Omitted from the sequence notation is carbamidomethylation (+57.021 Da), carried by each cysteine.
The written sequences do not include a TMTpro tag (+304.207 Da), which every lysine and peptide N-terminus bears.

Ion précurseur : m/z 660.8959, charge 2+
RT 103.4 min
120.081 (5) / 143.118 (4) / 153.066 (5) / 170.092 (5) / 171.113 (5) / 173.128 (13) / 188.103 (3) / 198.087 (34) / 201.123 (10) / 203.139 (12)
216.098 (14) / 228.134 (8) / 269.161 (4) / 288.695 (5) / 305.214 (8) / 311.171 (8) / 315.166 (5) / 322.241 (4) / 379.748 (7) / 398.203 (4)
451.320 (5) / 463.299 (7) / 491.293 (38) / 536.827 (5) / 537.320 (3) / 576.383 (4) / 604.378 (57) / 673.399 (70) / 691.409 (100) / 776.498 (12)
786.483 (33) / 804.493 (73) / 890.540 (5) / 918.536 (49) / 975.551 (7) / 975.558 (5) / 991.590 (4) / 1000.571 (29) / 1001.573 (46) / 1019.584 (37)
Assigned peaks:
691.409: b(3)
804.493: b(4)
673.399: b(3)-18
604.378: b(2)
918.536: b(5)
1001.573: b(6)-18
491.293: b(1)
1019.584: b(6)
198.087: int(NT-18)
786.483: b(4)-18
216.098: int(NT)
173.128: int(IS-28)
776.498: a(4)
203.139: y(2)
201.123: int(IS)
305.214: tag ion
228.134: int(LN)
463.299: a(1)
171.113: int(VA)
315.166: int(SLN)
890.540: a(5)
991.590: a(6)
576.383: a(2)
143.118: int(VA-28)
188.103: int(NT-28)
Plausible peptides:
1. WISLNTVAL (99%)
Formula: C56[13C]7H102N12[15N]2O16; Intensity explained: 87%; Cleavages seen: 7 of 8; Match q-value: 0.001; Source protein: Clathrin heavy chain 1 (Cltc, P11442); Position in protein: 113-121; Precursor neutral mass: 1319.777 Da; Order taken from the database: A8-L9

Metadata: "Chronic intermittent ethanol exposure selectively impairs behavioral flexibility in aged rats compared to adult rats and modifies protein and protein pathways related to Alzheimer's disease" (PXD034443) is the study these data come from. The analysed material came from Rattus norvegicus. Conditions of this sample: material: hippocampus; time: aged (70 weeks old at start); tmt mix: ethanol gavage and water gavage rats; fraction: 18. The digest was prepared with trypsin. The data come from Q Exactive HF.